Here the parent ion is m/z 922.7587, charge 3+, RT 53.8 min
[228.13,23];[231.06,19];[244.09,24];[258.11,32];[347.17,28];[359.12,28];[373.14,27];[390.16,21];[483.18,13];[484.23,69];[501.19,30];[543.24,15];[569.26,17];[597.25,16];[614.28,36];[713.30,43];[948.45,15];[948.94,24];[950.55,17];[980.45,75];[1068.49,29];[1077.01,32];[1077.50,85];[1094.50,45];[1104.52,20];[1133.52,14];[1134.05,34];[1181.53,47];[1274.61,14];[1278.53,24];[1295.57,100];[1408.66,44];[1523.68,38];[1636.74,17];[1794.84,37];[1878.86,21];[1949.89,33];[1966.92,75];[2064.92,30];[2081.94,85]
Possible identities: {"AADDQLADATGTLDINSNGPINDHGDR": "high"}
Chemical formula: C111H176N36O47 | Precursor mass error: +2.0 ppm | Bond coverage: 17 of 26 | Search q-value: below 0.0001 | Measured neutral mass: 2765.254 Da | Residues the ladder does not order: A1-D3, G11-L13, G19-I21, N22-D23, G25-R27
Fragment ions:
1295.57 y12
2081.94 y20
1966.92 y19
980.45 y9
484.23 y4
1181.53 y11
1094.50 y10
1408.66 y13
713.30 y6
1523.68 y14
1794.84 y17
614.28 b6
1949.89 y19-NH3
258.11 b3
1077.01 y21++
2064.92 y20-NH3
501.19 b5
1068.49 y21-NH3++
347.17 y3
359.12 int(DDQ)
373.14 b4
244.09 int(DQ)
228.13 int(IN)
1878.86 y18-NH3
231.06 int(DD)
597.25 b6-NH3
948.45 y18++
483.18 b5-H2O

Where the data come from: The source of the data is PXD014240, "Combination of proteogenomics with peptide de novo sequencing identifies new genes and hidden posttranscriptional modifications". Sample source (organism): Sordaria macrospora. Sample details: strain: R19027 (wild type); genotype: wild type; genome: PRJNA391581; material: mycelium; time: 7 days; medium: BMM liquid medium; method: trypsin digestion, pH 8. Protein cleavage by trypsin.